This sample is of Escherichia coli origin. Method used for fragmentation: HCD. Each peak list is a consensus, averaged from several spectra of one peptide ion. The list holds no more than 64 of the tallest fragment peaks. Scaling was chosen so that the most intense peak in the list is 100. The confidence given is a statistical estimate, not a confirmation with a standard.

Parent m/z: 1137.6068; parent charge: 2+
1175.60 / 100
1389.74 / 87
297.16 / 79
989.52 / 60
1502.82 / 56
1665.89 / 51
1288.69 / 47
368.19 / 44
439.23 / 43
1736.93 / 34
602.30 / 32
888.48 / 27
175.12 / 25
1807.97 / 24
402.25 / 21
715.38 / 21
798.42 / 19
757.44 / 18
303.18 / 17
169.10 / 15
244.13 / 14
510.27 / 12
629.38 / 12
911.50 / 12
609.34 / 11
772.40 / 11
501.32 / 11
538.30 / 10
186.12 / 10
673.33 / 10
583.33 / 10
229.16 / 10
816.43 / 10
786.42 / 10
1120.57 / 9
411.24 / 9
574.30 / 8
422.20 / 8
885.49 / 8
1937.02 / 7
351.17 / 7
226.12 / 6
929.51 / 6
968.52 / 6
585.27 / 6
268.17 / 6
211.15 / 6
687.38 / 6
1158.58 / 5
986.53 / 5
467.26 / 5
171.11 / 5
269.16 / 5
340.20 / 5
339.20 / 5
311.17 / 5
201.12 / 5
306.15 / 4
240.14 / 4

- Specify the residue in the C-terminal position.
  Arginine, symbol R.

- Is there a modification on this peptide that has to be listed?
  None to report.

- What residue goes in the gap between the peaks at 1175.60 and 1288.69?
  Spacing 113.09 -> leucine or isoleucine (L/I), residue mass 113.08.

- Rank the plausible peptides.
  AVPAQAAYLTLWTMQQVVQR
Assignment confidence: 99%

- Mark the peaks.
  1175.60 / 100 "y(9)"
1389.74 / 87 "y(11)"
297.16 / 79 "PAQ internal"
989.52 / 60 "y(8)"
1502.82 / 56 "y(12)"
1665.89 / 51 "y(13)"
1288.69 / 47 "y(10)"
368.19 / 44 "PAQA internal"
439.23 / 43 "PAQAA internal"
1736.93 / 34 "y(14)"
602.30 / 32 "PAQAAY internal"
888.48 / 27 "y(7)"
175.12 / 25 "y(1)"
1807.97 / 24 "y(15)"
402.25 / 21 "y(3)"
715.38 / 21 "unknown"
798.42 / 19 "unknown"
757.44 / 18 "y(6)"
303.18 / 17 "y(2)"
169.10 / 15 "PA internal"
244.13 / 14 "unknown"
510.27 / 12 "unknown"
629.38 / 12 "y(5)"
911.50 / 12 "unknown"
609.34 / 11 "b(7)"
772.40 / 11 "b(8)"
501.32 / 11 "y(4)"
538.30 / 10 "b(6)"
186.12 / 10 "unknown"
673.33 / 10 "unknown"
583.33 / 10 "unknown"
229.16 / 10 "unknown"
816.43 / 10 "unknown"
786.42 / 10 "unknown"
1120.57 / 9 "unknown"
411.24 / 9 "unknown"
574.30 / 8 "unknown"
422.20 / 8 "unknown"
885.49 / 8 "b(9)"
1937.02 / 7 "unknown"
351.17 / 7 "unknown"
226.12 / 6 "unknown"
929.51 / 6 "unknown"
968.52 / 6 "y(16) 2+"
585.27 / 6 "unknown"
268.17 / 6 "b(3)"
211.15 / 6 "unknown"
687.38 / 6 "unknown"
1158.58 / 5 "y(9)-NH3"
986.53 / 5 "b(10)"
467.26 / 5 "b(5)"
171.11 / 5 "b(2)"
269.16 / 5 "unknown"
340.20 / 5 "unknown"
339.20 / 5 "b(4)"
311.17 / 5 "unknown"
201.12 / 5 "unknown"
306.15 / 4 "AAY internal"
240.14 / 4 "unknown"

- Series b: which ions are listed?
  b2, b3, b4, b5, b6, b7, b8, b9 and b10.

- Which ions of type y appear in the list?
  y1, y2, y3, y4, y5, y6, y7, y8, y9, y10, y11, y12, y13, y14, y15 and y16.

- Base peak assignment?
  m/z 1175.60 corresponds to y(9), i.e. the last 9 residues (WTMQQVVQR), charge 1+.